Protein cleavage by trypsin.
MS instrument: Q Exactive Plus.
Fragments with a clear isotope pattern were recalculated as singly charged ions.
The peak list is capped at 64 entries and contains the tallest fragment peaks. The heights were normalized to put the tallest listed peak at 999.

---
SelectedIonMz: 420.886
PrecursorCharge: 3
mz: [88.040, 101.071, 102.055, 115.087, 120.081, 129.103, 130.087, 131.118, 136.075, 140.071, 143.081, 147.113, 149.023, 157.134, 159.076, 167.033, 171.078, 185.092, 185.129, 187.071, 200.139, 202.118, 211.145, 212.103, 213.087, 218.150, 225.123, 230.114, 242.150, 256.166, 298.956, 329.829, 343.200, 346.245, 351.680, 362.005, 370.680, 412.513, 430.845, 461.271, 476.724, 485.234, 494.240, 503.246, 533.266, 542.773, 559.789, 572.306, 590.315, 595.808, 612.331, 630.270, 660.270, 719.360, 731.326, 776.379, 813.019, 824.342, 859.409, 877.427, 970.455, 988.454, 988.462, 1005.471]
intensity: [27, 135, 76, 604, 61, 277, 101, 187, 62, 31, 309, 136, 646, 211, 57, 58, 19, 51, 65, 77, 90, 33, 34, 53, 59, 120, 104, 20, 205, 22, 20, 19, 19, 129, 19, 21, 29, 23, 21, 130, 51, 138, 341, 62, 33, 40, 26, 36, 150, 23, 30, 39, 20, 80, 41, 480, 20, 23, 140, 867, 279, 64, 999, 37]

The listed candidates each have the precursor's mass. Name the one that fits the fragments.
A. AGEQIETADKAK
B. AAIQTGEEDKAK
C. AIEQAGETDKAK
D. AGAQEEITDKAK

Pick B, AAIQTGEEDKAK. How many b and y ions match? 4 for A, 12 for B, 5 for C and 4 for D.

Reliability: confident
Fragment assignments:
| m/z | ion |
|---|---|
| 88.040 | Imm-D |
| 101.071 | Imm-Q |
| 102.055 | Imm-E |
| 115.087 | a2 |
| 129.103 | y1-H2O |
| 130.087 | y1-NH3 |
| 143.081 | b2 |
| 147.113 | y1 |
| 157.134 | int(AI-CO) |
| 159.076 | int(TG) |
| 185.129 | int(AI) |
| 187.071 | int(GE) |
| 200.139 | y2-H2O |
| 202.118 | int(QT-CO) |
| 212.103 | int(QT-H2O) |
| 218.150 | y2 |
| 230.114 | int(QT) |
| 242.150 | int(IQ) |
| 256.166 | b3 |
| 343.200 | int(IQT) |
| 346.245 | y3 |
| 461.271 | y4 |
| 494.240 | y9-H2O++ |
| 503.246 | y9++ |
| 559.789 | y10++ |
| 572.306 | y5-H2O |
| 590.315 | y5 |
| 719.360 | y6 |
| 776.379 | y7 |
| 859.409 | y8-H2O |
| 877.427 | y8 |
| 988.454 | y9-NH3 |